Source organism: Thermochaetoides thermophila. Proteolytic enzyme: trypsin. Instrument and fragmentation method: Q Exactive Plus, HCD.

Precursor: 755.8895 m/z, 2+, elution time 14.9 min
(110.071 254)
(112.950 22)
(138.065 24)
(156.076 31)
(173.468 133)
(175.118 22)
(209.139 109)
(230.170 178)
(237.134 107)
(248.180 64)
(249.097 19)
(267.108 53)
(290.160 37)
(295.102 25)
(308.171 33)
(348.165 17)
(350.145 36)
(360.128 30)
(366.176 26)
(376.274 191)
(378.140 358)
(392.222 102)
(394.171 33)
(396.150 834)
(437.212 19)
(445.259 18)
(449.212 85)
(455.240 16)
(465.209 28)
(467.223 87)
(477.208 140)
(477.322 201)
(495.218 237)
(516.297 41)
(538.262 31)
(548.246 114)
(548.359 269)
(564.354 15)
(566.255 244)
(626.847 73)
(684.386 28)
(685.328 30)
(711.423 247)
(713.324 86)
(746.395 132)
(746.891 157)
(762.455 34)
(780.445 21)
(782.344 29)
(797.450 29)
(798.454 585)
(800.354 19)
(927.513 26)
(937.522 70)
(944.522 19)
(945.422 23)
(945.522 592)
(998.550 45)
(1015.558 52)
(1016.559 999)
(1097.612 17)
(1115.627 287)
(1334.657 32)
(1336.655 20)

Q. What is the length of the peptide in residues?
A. It contains 11 residues.

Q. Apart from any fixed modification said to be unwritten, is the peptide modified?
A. Yes. To be listed: a TMT 6/10/11-plex tag on K11.

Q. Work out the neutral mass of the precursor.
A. 1509.764 Da, i.e. (m/z − 1.00728) × 2.

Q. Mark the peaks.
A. 110.071 -> Imm-H, 209.139 -> internal-HV-CO, 230.170 -> intact tag, 237.134 -> internal-HV, 249.097 -> internal-EH-H2O, 267.108 -> internal-EH, 308.171 -> internal-HVA, 348.165 -> internal-EHV-H2O, 366.176 -> internal-EHV, 376.274 -> y1, 378.140 -> b3-H2O, 396.150 -> b3, 437.212 -> internal-EHVA, 455.240 -> internal-HVAF, 467.223 -> a4, 477.208 -> b4-H2O, 477.322 -> y2, 495.218 -> b4, 538.262 -> a5, 548.246 -> b5-H2O, 548.359 -> y3, 566.255 -> b5, 626.847 -> y9^2, 685.328 -> a6, 711.423 -> y4, 713.324 -> b6, 780.445 -> y5-H2O, 782.344 -> b7-H2O, 798.454 -> y5, 800.354 -> b7, 927.513 -> y6-H2O, 945.522 -> y6, 998.550 -> y7-H2O, 1016.559 -> y7, 1097.612 -> y8-H2O, 1115.627 -> y8

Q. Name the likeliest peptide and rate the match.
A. EEHVAFSYATK(tmt)
Probability correct: 99%
Runners-up: nothing close

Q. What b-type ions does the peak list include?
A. b3, b4, b5, b6 and b7.